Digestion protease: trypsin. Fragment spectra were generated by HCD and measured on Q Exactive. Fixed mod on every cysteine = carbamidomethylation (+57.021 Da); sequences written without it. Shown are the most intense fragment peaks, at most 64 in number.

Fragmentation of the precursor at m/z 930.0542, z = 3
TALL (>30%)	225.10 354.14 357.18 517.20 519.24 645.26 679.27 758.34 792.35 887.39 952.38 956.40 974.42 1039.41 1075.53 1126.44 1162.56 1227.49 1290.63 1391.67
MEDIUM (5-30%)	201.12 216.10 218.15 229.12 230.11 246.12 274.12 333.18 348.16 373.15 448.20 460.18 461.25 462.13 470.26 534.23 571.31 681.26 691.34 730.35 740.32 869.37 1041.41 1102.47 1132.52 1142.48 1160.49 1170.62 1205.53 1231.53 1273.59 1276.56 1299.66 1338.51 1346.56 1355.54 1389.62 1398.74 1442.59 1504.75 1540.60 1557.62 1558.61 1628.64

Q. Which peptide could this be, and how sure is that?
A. SHEYQLESWADSQTSSCLCADDAK
Reliability: 99%
Next best: none

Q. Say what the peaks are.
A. y_2-NH3 = 201.12, int SQ = 216.10, y_2 = 218.15, b_2 = 225.10, int QT = 230.11, int CL-CO = 246.12, int CL = 274.12, y_3 = 333.18, b_3 = 354.14, int WAD = 373.15, y_4 = 448.20, int SWAD = 460.18, int CADD = 462.13, b_4 = 517.20, y_5 = 519.24, b_5 = 645.26, y_6 = 679.27, a_6 = 730.35, b_6 = 758.34, y_7 = 792.35, b_7 = 887.39, y_8 = 952.38, b_8-H2O = 956.40, b_8 = 974.42, y_9 = 1039.41, y_10 = 1126.44, b_9-H2O = 1142.48, b_9 = 1160.49, y_11 = 1227.49, b_10 = 1231.53, b_11 = 1346.56, y_12 = 1355.54, y_13 = 1442.59, y_14 = 1557.62, y_14 13C = 1558.61, y_15 = 1628.64

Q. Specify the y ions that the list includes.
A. y2, y3, y4, y5, y6, y7, y8, y9, y10, y11, y12, y13, y14 and y15.